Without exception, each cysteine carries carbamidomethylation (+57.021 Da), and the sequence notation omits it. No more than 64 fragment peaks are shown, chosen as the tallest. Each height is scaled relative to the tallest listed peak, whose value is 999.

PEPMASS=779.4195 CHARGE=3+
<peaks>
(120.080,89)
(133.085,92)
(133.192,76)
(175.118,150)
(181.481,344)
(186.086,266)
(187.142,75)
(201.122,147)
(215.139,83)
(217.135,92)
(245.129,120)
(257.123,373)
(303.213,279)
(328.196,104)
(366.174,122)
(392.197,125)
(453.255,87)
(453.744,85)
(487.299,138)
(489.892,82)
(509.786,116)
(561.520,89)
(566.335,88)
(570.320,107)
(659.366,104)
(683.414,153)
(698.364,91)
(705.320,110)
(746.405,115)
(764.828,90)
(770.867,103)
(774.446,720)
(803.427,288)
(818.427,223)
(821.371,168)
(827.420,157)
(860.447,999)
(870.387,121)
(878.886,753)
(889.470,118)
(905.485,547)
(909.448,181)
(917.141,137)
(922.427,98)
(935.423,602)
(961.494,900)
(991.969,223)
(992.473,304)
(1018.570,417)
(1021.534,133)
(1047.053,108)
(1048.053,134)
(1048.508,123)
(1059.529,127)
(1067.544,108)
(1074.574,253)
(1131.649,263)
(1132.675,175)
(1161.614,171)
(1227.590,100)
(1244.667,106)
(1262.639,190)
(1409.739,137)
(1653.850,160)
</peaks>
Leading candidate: GQAVTLLPFFTSLTGGSLEELR 99%
PTMs: none; Chemical formula: C106H170N26O33; Calculated mass: 2335.2424 Da; Precursor error: -2.4 ppm; Intensity explained: 38%; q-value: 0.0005; Observed mass: 2335.237 Da; Order not shown by the fragments: G1-Q2, V4-L6, P8-F9, L18-L21
Ion assignments:
- y8, 860.447
- y9, 961.494
- b3, 257.123
- y7, 803.427
- b2, 186.086
- y10, 1074.574
- y15-H2O++, 818.427
- y12, 1262.639
- y11, 1161.614
- y15, 1653.850
- y15++, 827.420
- b7, 683.414
- y1, 175.118
- y13, 1409.739
- internal PFF, 392.197
- y6, 746.405
- b6, 570.320
- b12-H2O, 1244.667
- y5, 659.366
- imm F, 120.080

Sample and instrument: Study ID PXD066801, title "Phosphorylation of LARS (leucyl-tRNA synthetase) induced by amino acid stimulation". The material is from Homo sapiens. The sample: strain: HEK293T; material: cells; genotype: overexpression of FLAG-tagged LARS; extract: anti-FLAG affinity purification, in-gel digest of LARS band. Proteins were proteolysed with trypsin. The instrument in this experiment was Orbitrap Eclipse.